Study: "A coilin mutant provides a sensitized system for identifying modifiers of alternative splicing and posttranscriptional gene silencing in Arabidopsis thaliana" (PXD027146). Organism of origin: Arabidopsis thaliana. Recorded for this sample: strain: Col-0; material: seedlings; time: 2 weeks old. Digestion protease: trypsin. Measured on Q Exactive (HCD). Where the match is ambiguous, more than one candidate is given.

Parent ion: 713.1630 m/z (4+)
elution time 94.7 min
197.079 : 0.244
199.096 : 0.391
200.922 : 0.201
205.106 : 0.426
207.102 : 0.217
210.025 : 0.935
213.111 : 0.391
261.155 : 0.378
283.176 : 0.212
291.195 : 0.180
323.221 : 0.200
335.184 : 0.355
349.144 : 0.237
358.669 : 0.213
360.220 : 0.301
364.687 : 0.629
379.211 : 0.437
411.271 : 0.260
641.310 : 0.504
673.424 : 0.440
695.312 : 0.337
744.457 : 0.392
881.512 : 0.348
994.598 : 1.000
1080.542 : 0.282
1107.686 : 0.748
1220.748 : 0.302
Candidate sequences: {"TTQLRAPLLIIAEDVTGEALATLVVNK": 0.90}
Observed mass: 2848.623 Da | Order not shown by the fragments: T1-L8, A12-L20, T22-V24, N26-K27
Ions assigned: 994.598 b9, 1107.686 b10, 673.424 y6, 744.457 y7, 261.155 y2, 881.512 b8, 1220.748 b11, 360.220 y3